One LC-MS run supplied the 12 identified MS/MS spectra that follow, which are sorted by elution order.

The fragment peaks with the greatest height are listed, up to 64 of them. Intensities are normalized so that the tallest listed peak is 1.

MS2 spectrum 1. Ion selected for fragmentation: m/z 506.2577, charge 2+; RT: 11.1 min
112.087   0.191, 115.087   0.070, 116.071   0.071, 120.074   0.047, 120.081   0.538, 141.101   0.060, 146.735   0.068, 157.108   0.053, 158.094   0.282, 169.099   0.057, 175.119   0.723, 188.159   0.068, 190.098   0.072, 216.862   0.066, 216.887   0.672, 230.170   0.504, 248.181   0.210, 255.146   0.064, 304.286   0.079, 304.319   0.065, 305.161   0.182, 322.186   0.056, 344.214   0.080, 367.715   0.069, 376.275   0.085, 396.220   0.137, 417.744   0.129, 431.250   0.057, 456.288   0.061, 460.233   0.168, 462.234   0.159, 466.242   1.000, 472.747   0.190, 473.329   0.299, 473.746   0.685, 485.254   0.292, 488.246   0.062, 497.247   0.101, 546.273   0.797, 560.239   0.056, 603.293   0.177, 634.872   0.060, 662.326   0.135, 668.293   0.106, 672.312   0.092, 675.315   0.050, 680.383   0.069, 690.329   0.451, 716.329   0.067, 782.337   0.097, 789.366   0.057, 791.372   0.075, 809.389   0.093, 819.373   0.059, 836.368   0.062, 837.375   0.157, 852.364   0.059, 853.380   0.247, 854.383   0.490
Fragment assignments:
175.119: y1
322.186: y2
466.242: y4
668.293: y6
344.214: b1
431.250: b2
546.273: b3
603.293: b4
690.329: b5
157.108: y1-H2O
158.094: y1-NH3
305.161: y2-NH3
672.312: b5-H2O
819.373: b6-H2O
497.247: prec-H2O++
112.087: Imm-R-NH3
120.081: Imm-F
230.170: whole tag
Peptide: [TMT6plex]-NSDGSFR (0.99)

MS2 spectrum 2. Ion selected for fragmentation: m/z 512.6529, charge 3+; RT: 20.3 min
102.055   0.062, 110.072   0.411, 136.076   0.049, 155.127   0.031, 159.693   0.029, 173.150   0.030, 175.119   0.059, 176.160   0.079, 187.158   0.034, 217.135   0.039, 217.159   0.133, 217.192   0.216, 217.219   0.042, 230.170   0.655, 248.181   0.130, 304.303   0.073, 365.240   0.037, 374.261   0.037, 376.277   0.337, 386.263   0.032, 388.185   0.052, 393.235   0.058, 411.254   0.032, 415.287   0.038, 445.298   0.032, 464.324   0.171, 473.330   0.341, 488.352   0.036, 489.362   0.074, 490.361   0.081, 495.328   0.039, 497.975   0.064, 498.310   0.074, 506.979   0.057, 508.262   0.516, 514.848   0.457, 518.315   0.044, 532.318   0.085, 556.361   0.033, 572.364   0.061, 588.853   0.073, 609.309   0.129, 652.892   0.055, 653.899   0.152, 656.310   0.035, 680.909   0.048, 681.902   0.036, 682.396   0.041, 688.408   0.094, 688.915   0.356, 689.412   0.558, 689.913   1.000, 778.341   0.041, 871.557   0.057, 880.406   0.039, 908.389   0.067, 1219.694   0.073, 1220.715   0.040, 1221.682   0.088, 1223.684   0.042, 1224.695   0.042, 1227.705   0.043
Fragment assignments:
376.277: y1
473.330: y2
464.324: y4++
514.848: y5++
572.364: y6++
393.235: b1
508.262: b2
609.309: b3
532.318: b5++
365.240: a1
506.979: prec-NH3+++
136.076: Imm-Y
230.170: whole tag
Peptide: [TMT6plex]-YDTPK[TMT6plex]PK[TMT6plex] (0.99)

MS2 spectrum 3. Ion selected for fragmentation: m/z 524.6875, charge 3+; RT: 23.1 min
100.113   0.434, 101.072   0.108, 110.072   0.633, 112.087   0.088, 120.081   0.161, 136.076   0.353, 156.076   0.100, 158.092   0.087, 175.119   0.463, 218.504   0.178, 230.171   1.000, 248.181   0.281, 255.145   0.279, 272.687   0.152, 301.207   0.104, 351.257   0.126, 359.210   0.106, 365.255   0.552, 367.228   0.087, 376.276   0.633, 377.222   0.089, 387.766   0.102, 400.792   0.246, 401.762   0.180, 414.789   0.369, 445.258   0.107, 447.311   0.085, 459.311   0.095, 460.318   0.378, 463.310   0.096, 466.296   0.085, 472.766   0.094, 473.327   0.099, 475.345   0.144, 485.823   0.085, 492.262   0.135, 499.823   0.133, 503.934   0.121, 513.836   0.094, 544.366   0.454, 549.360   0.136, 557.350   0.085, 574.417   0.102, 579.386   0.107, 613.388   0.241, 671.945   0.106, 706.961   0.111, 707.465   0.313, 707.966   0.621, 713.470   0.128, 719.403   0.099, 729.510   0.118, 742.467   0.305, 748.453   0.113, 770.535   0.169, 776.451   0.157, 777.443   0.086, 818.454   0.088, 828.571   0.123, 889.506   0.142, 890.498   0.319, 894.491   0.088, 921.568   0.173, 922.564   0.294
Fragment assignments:
376.276: y1
475.345: y2
574.417: y3
770.535: y5
445.258: b2
401.762: b3++
499.823: b5++
549.360: b6++
101.072: Imm-Q
230.171: whole tag
Peptide: [TMT6plex]-SQK[TMT6plex]PVVVK[TMT6plex] (0.90)

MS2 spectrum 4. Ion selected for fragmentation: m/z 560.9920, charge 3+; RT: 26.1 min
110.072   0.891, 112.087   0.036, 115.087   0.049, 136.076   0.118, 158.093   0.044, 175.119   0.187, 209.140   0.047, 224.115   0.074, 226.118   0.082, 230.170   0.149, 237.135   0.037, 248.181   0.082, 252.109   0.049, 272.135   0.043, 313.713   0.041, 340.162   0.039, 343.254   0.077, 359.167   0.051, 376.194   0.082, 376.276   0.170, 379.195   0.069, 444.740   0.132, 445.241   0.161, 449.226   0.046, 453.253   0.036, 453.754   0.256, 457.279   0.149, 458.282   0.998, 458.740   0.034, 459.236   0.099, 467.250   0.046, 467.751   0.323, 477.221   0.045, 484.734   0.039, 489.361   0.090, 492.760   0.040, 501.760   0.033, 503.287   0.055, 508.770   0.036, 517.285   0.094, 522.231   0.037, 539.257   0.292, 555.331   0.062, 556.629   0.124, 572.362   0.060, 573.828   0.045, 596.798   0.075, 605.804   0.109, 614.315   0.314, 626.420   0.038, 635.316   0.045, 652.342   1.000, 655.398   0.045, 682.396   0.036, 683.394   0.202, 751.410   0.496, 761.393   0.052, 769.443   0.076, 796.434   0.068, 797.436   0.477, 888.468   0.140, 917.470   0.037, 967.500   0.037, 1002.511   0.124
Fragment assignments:
376.276: y1
489.361: y2
626.420: y3
313.713: y3++
379.195: b4++
492.760: b6++
110.072: Imm-H
230.170: whole tag
Peptide: [TMT6plex]-FHNELNAHIK[TMT6plex] (0.99)

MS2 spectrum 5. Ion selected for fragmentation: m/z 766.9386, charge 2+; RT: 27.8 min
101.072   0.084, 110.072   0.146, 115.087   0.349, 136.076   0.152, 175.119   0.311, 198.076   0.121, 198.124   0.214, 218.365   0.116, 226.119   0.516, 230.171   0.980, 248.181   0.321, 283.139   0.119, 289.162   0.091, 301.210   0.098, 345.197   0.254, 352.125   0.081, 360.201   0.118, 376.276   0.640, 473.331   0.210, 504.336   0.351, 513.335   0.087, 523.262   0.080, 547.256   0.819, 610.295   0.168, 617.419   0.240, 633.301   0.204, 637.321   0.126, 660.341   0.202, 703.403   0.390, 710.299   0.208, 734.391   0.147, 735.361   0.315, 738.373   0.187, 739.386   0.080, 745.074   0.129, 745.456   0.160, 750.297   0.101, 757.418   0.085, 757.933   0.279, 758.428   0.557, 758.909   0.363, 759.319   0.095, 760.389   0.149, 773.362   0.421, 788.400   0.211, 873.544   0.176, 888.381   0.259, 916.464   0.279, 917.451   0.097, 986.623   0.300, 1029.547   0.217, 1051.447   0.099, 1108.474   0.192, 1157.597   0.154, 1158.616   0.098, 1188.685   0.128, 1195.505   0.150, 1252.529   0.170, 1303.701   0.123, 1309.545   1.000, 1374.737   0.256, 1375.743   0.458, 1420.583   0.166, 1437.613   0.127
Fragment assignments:
376.276: y1
504.336: y2
617.419: y3
873.544: y5
986.623: y6
1188.685: y8
345.197: b1
547.256: b3
660.341: b4
788.400: b5
916.464: b6
1029.547: b7
1157.597: b8
757.933: prec-H2O++
758.428: prec-NH3++
101.072: Imm-Q
230.171: whole tag
Peptide: [TMT6plex]-DSDIQQLQK[TMT6plex] (0.99)

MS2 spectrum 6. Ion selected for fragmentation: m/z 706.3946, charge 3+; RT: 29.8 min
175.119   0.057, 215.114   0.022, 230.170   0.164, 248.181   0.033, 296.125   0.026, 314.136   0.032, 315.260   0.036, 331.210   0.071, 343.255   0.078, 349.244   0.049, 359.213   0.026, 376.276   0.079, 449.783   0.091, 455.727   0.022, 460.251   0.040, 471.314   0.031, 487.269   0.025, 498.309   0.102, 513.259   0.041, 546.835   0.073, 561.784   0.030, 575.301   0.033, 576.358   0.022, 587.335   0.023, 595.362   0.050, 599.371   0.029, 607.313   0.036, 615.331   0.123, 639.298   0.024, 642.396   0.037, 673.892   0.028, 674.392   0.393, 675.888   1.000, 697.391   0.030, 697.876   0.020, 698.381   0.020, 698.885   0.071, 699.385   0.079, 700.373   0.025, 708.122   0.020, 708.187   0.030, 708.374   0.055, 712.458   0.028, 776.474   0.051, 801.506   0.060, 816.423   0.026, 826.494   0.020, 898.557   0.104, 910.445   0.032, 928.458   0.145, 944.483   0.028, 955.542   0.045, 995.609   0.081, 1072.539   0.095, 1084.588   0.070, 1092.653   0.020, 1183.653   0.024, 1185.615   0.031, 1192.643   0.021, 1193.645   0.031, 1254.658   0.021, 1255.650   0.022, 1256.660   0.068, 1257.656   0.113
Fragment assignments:
376.276: y1
801.506: y5
898.557: y6
449.783: y6++
995.609: y7
498.309: y7++
1092.653: y8
546.835: y8++
595.362: y9++
359.213: b1
487.269: b2
615.331: b3
928.458: b6
910.445: b6-H2O
587.335: a3
296.125: PTD-H2O internal
314.136: PTD internal
230.170: whole tag
Peptide: [TMT6plex]-EQQPTDPPPPPTNLK[TMT6plex] (0.99)

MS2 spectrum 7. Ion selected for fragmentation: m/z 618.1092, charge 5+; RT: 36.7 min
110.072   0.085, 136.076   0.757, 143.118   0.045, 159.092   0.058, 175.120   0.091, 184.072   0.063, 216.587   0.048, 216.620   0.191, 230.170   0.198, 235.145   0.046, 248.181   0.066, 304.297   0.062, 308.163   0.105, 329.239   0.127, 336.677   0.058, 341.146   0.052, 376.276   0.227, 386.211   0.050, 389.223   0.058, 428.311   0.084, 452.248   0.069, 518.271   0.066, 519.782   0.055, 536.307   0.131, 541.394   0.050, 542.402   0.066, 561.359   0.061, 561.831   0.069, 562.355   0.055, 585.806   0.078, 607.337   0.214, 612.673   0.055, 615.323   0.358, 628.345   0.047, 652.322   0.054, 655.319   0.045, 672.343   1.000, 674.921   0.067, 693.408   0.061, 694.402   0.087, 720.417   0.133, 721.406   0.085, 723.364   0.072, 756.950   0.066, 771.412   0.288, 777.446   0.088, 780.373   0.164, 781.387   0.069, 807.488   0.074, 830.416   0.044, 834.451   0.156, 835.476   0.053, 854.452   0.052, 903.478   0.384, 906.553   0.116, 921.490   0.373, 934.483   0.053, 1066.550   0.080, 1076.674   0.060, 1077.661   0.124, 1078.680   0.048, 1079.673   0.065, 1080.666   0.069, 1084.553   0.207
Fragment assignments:
376.276: y1
536.307: y2
607.337: y3
652.322: b4
723.364: b5
780.373: b6
136.076: Imm-Y
159.092: Imm-W
230.170: whole tag
Peptide: [TMT6plex]-GYDSAGVGLDGGNDK[TMT6plex]DWEANAC[Carbamidomethyl]K[TMT6plex] (0.90)

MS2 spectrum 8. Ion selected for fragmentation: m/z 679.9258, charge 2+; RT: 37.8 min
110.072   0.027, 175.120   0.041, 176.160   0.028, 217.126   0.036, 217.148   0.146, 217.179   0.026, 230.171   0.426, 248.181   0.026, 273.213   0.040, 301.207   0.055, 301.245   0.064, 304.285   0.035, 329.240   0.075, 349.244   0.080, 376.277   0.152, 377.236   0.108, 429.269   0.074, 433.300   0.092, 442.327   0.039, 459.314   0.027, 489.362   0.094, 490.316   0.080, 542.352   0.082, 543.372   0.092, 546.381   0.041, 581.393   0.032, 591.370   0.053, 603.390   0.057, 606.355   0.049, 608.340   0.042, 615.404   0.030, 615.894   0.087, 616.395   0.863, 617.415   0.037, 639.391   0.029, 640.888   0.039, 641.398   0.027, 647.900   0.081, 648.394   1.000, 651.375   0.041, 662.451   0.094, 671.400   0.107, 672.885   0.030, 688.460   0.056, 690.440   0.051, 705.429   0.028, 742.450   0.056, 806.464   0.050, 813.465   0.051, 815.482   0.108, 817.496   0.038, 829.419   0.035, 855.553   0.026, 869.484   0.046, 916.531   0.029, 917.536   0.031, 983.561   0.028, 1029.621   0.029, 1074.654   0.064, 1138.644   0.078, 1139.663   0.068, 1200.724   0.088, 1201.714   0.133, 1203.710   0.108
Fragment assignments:
376.277: y1
433.300: y2
546.381: y3
617.415: y4
688.460: y5
817.496: y6
301.207: b1
429.269: b2
542.352: b3
671.400: b4
813.465: b6
983.561: b8
273.213: a1
230.171: whole tag
Peptide: [TMT6plex]-AQLEAALGK[TMT6plex] (0.90)

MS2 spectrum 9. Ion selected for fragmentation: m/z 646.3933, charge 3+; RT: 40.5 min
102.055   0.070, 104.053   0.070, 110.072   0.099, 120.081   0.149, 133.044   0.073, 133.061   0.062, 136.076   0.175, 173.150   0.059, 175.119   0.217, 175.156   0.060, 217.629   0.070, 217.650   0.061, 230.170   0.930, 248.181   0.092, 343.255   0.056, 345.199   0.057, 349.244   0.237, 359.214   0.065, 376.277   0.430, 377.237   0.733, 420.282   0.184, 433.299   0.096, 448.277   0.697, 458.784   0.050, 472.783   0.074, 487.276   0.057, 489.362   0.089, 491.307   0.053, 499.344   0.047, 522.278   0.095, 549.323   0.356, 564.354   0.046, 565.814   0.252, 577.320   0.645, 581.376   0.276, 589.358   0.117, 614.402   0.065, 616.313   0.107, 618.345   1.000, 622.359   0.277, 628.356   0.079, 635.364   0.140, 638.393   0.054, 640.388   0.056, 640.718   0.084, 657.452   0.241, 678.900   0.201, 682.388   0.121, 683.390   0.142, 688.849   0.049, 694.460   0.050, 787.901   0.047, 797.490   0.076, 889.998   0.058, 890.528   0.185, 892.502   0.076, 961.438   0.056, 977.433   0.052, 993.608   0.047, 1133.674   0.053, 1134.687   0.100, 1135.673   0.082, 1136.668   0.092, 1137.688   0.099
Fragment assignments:
175.119: y1
581.376: y5
694.460: y6
993.608: y9
345.199: b1
472.783: b4++
565.814: b6++
622.359: b7++
678.900: b8++
564.354: y5-NH3
640.388: prec-H2O+++
640.718: prec-NH3+++
102.055: Imm-E
230.170: whole tag
Peptide: [TMT6plex]-DK[TMT6plex]NQGELIPPVLR (0.99)

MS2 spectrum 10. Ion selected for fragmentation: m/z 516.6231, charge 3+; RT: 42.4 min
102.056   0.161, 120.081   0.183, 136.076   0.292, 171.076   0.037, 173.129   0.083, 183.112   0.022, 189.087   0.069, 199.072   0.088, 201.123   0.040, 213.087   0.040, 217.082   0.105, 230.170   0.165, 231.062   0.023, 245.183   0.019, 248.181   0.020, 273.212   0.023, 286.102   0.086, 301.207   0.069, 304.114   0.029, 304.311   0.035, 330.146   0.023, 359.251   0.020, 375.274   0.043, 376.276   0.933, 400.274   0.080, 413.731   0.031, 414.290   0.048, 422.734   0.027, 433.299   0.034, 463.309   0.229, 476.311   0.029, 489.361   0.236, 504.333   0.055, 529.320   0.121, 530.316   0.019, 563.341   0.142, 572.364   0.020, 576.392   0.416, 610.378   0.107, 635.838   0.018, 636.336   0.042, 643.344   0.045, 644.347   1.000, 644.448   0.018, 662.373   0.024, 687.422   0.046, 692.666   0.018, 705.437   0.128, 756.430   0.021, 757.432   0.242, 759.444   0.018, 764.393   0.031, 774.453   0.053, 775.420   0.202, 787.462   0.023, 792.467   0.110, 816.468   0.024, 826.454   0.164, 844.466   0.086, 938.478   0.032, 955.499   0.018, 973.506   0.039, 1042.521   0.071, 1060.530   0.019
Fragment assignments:
376.276: y1
463.309: y2
610.378: y3
301.207: b1
400.274: b2
563.341: b3
775.420: b5
938.478: b6
359.251: y1-NH3
273.212: a1
120.081: Imm-F
136.076: Imm-Y
230.170: whole tag
Peptide: [TMT6plex]-AVYPDYFSK[TMT6plex] (0.99)
Probably mixed in: [TMT6plex]-ALDDISESIK[TMT6plex], 3+, precursor 516.97. Ions: b2 414.290, y2 489.361, b3 529.320, y3 576.392, b4 644.347, y4 705.437, b5 757.432, y5 792.467, b6 844.466, b7 973.506, b8 1060.530

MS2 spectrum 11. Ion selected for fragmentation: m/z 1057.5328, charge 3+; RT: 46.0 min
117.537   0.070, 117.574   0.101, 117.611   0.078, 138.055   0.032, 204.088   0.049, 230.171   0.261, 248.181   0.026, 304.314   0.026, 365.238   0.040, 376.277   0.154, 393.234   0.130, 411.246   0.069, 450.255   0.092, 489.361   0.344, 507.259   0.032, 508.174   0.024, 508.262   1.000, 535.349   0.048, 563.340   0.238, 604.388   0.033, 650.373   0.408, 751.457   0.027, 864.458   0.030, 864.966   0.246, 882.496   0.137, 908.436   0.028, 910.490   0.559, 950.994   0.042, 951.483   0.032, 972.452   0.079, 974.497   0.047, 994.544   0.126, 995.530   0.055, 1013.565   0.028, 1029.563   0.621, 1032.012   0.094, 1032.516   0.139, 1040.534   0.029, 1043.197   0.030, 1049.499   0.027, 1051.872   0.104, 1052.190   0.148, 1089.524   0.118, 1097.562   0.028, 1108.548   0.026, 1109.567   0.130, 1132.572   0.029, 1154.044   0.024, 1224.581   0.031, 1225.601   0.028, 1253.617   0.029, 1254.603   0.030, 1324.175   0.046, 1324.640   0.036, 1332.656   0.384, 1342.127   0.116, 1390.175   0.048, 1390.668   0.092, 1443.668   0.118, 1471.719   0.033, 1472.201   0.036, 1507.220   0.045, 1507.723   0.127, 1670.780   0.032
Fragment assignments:
376.277: y1
489.361: y2
604.388: y3
751.457: y4
994.544: y6
1109.567: y7
1224.581: y8
864.966: y10++
950.994: y12++
1032.516: y13++
1132.572: y15++
1253.617: y18++
1332.656: y20++
393.234: b1
365.238: a1
1051.872: prec-NH3+++
230.171: whole tag
Peptide: [TMT6plex]-YNGTGGQSIYGDK[TMT6plex]FDDENFDLK[TMT6plex] (0.99)

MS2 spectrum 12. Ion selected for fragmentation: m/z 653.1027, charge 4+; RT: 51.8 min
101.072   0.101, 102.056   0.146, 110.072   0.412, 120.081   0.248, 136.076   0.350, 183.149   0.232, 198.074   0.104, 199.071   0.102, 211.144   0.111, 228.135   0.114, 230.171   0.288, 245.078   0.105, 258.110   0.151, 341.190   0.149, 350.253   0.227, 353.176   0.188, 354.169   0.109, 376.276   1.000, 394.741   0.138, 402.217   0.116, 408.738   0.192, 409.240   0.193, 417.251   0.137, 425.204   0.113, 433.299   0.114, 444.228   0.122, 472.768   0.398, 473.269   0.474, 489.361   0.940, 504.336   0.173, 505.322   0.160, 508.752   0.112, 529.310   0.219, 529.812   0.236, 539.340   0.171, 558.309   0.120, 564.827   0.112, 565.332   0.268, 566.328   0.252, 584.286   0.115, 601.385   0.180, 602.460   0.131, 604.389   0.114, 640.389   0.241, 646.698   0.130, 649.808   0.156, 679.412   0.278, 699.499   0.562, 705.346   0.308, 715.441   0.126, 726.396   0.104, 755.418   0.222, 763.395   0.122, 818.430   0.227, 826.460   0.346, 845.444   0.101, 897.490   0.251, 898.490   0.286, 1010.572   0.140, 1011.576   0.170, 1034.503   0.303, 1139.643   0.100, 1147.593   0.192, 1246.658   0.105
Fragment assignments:
376.276: y1
489.361: y2
699.499: y4
350.253: y4++
558.309: b3
705.346: b4
818.430: b5
1034.503: b7
1147.593: b8
1246.658: b9
101.072: Imm-Q
102.056: Imm-E
136.076: Imm-Y
230.171: whole tag
Peptide: [TMT6plex]-NVDM[Oxidation]LSELVQEYDEPILK[TMT6plex] (0.99)
Probably mixed in: [TMT6plex]-AQHLHQLAADTYK[TMT6plex], 3+, precursor 652.04. Ions: y2 539.340, b3 566.328, y3 640.389, b4 679.412, y4 755.418, y6 897.490, y7 1010.572

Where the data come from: Sample species: Rattus norvegicus. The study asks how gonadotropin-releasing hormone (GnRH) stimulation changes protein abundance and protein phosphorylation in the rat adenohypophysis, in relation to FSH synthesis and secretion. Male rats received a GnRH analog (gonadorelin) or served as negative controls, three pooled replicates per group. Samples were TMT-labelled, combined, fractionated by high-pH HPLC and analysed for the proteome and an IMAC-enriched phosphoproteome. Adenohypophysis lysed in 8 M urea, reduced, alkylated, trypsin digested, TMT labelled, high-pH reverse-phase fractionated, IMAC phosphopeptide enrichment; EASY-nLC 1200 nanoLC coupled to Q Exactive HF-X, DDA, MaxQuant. Sample conditions: material: adenohypophysis; multiplexed conditions: negative control and GnRH (gonadorelin) treated. Peptides were produced with trypsin as the protease. Frag. method: HCD.